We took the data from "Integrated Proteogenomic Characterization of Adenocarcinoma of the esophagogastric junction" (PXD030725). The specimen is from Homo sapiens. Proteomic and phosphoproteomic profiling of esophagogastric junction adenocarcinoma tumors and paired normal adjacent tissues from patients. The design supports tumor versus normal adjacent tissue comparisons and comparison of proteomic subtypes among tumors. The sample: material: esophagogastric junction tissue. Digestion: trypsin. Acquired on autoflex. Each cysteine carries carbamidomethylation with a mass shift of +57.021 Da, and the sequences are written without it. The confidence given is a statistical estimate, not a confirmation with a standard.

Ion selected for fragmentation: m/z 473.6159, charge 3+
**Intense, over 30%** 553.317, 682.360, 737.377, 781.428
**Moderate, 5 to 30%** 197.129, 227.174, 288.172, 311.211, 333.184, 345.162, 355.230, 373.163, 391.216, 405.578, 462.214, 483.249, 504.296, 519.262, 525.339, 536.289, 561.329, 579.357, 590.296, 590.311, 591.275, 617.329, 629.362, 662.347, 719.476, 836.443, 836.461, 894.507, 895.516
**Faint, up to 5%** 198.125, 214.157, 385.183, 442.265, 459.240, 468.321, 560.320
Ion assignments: 553.317 is y5 | 682.360 is y6 | 781.428 is y7 | 391.216 is y7(2+) | 894.507 is y8 | 504.296 is y9(2+) | 525.339 is b5 | 536.289 is y5-NH3 | 719.476 is b7-H2O | 355.230 is LQL internal
Interpretation: AVLQLLVEGALHR - probable
PTMs: none; Formula: C64H111N19O17; Theoretical neutral mass: 1417.8405 Da; Intensity explained: 35%; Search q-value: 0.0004; Protein's organism: Homo sapiens; Precursor neutral mass: 1417.826 Da; Order not shown by the fragments: A1-Q4, G9-R13